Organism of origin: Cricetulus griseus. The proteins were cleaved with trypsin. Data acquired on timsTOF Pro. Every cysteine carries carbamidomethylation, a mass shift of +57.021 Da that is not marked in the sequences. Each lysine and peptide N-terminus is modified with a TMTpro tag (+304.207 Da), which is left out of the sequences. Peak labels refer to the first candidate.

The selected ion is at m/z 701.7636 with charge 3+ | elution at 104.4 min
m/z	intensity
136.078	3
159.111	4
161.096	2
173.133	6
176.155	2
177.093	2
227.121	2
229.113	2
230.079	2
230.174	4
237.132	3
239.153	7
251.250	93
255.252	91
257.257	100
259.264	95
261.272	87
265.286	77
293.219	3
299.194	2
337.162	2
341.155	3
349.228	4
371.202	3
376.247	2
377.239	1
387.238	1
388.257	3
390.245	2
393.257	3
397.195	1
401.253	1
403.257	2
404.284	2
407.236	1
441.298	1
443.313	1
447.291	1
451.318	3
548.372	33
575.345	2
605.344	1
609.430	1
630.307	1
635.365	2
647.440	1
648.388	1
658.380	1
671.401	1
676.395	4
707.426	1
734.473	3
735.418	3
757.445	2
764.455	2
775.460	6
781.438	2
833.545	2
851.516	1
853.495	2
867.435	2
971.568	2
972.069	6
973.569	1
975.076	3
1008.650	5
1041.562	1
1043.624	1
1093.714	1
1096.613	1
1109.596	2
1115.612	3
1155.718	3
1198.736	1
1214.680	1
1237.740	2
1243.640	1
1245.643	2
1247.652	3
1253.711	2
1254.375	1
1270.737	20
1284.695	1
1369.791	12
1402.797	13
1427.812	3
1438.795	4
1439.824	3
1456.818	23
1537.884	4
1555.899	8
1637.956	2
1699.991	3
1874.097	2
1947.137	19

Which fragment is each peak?
451.318: y1 | 548.372: y2 | 647.440: y3 | 734.473: y4 | 833.545: y5 | 1699.991: y10 | 404.284: b1 | 1008.650: b4 | 1155.718: b5 | 1270.737: b6 | 1369.791: b7 | 1456.818: b8 | 1555.899: b9 | 1253.711: b6-NH3 | 676.395: b7-H2O^2+ | 1438.795: b8-H2O | 1439.824: b8-NH3 | 1537.884: b9-H2O

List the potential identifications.
VKGDFDVSVPK, probability 99%